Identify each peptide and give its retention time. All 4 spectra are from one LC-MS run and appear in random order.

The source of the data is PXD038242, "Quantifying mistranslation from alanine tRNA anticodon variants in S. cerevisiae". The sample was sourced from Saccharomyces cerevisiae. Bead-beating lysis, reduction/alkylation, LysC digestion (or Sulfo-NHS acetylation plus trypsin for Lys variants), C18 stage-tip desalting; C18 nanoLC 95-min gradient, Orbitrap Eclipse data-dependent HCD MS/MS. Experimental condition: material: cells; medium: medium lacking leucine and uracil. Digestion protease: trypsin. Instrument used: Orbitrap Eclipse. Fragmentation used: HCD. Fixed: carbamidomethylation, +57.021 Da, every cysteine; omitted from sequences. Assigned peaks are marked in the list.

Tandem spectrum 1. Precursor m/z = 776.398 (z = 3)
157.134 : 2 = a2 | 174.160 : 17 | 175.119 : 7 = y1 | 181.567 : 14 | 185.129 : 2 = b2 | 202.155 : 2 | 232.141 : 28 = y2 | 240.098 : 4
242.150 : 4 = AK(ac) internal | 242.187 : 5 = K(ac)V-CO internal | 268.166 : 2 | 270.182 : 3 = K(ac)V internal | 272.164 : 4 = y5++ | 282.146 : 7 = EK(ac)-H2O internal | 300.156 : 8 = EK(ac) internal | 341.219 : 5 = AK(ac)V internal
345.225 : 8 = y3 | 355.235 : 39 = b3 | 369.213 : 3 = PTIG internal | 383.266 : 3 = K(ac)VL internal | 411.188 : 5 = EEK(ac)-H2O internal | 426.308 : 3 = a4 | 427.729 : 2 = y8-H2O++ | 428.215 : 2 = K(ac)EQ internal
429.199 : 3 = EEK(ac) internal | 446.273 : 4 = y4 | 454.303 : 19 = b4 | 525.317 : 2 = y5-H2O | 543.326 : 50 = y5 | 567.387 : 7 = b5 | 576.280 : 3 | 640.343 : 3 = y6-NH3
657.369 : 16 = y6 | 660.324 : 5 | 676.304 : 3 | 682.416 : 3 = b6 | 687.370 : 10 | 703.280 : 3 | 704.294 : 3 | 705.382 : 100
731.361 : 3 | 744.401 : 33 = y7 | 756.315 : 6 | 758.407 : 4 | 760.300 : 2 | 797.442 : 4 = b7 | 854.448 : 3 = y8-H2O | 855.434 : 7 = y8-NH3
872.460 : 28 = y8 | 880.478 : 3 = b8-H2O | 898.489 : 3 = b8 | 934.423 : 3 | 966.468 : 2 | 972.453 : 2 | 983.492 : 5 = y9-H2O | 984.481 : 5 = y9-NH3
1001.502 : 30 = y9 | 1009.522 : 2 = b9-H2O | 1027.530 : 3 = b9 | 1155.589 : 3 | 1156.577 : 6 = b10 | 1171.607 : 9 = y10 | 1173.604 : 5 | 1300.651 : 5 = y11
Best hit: LAK(ac)VLDDTEEK(ac)EQSNPTIGR (prob. 90%)
tR = 51.0 min

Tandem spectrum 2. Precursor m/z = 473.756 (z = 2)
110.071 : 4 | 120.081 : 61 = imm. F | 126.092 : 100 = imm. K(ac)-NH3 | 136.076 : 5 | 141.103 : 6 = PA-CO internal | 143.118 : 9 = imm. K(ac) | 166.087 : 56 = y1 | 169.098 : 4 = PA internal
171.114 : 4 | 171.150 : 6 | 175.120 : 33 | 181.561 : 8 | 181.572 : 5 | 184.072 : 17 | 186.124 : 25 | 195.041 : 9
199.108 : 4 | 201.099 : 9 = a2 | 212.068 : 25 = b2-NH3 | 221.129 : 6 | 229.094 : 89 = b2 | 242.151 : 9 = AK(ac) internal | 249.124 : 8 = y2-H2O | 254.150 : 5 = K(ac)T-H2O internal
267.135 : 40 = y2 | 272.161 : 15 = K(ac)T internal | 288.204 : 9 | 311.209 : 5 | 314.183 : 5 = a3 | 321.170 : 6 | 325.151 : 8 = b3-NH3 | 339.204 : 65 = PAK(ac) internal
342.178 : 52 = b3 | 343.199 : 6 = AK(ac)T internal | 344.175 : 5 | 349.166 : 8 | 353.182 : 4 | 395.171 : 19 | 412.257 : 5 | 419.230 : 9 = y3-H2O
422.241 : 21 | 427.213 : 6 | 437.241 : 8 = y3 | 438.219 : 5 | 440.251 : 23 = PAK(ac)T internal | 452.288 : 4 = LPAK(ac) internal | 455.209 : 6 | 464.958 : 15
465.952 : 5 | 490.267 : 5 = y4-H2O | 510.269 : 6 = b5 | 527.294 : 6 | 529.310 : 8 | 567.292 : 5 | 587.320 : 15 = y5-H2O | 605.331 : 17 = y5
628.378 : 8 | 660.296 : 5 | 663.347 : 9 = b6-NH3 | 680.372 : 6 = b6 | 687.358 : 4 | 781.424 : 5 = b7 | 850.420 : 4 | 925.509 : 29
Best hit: NNLPAK(ac)TF (prob. 99%)
tR = 51.3 min

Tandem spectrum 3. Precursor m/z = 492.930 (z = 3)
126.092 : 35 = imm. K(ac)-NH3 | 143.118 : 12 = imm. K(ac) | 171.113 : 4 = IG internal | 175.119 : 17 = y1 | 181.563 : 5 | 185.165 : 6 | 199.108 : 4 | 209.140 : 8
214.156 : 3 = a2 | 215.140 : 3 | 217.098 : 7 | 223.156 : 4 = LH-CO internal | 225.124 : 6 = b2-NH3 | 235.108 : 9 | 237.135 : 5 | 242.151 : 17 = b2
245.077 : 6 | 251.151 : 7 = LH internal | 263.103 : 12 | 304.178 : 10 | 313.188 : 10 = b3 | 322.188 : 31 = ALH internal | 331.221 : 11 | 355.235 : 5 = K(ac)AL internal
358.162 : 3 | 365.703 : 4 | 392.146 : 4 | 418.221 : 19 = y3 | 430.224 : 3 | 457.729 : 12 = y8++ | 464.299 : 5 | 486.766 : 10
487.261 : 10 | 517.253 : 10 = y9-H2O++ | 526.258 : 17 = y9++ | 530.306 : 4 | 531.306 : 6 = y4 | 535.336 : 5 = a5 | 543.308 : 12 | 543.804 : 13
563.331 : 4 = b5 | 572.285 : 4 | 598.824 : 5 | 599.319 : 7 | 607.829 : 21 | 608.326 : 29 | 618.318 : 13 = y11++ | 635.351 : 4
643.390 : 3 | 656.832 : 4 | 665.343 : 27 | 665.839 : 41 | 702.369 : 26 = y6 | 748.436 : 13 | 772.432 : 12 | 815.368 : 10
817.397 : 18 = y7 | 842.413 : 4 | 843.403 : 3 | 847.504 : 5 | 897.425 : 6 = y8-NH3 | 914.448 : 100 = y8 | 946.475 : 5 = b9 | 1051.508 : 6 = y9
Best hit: AK(ac)ALHPDGNIGWR (prob. 99%)
tR = 40.1 min

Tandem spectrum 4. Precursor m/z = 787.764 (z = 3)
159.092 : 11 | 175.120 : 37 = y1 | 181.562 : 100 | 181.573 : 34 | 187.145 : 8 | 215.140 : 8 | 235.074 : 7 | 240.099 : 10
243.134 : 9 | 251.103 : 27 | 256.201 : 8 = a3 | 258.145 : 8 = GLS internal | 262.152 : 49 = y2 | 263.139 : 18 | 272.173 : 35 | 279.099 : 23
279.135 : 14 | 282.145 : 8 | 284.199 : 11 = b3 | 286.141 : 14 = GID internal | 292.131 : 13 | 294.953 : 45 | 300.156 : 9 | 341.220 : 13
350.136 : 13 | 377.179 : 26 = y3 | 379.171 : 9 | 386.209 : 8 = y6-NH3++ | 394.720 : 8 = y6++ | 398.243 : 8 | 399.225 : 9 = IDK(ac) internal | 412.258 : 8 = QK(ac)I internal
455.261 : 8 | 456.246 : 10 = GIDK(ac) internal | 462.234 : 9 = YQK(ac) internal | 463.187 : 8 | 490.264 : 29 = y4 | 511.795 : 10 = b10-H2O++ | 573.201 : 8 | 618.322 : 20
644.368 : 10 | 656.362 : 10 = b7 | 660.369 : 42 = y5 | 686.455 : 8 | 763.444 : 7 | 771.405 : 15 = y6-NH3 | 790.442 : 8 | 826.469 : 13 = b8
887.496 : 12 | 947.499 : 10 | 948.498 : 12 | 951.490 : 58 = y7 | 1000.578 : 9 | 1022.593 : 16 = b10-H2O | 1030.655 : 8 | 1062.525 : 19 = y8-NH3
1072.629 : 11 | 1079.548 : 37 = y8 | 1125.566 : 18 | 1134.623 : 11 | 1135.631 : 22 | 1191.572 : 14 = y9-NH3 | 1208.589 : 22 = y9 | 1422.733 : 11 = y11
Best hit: LGLSGIDK(ac)LTLEQYQK(ac)IDSR (prob. 90%)
tR = 83.1 min